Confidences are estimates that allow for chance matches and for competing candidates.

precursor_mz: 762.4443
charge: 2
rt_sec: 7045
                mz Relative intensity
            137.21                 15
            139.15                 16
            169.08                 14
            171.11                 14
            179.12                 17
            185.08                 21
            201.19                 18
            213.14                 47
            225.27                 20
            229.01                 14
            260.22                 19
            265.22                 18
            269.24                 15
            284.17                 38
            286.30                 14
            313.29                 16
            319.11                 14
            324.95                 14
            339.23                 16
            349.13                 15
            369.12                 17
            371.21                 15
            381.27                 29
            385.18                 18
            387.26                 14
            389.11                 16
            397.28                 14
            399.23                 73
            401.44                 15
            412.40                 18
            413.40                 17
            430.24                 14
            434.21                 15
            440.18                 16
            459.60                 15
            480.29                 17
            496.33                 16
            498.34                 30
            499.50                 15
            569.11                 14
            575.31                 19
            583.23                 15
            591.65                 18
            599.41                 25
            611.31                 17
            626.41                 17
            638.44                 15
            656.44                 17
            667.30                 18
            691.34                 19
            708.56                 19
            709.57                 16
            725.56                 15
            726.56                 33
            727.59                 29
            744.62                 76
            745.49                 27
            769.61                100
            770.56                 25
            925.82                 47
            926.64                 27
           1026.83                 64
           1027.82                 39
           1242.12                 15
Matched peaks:
m/z 769.61: y_7
m/z 925.82: y_9
m/z 1026.83: y_10
m/z 213.14: b_2
m/z 284.17: b_3
m/z 399.23: b_4
m/z 498.34: b_5
m/z 599.41: b_6
m/z 656.44: b_7
m/z 381.27: b_4-18
m/z 480.29: b_5-18
m/z 638.44: b_7-18
m/z 185.08: a_2
m/z 371.21: a_4
m/z 770.56: y_7+i
m/z 926.64: y_9+i
m/z 1027.82: y_10+i
Best match: [+27.9949]-LAADVTGVPTLLVAR, 85%
PTMs: formylation on the N-terminus | Formula: C68H118N18O21 | Theoretical neutral mass: 1522.8719 Da | Matched intensity: 42% | Measured neutral mass: 1522.874 Da | Stretches of unproven order: L1-A2, P9-R15

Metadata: The proteins had been digested by trypsin. The fragmentation method was HCD. Fragments were measured at unit resolution, so match them within 0.5 m/z.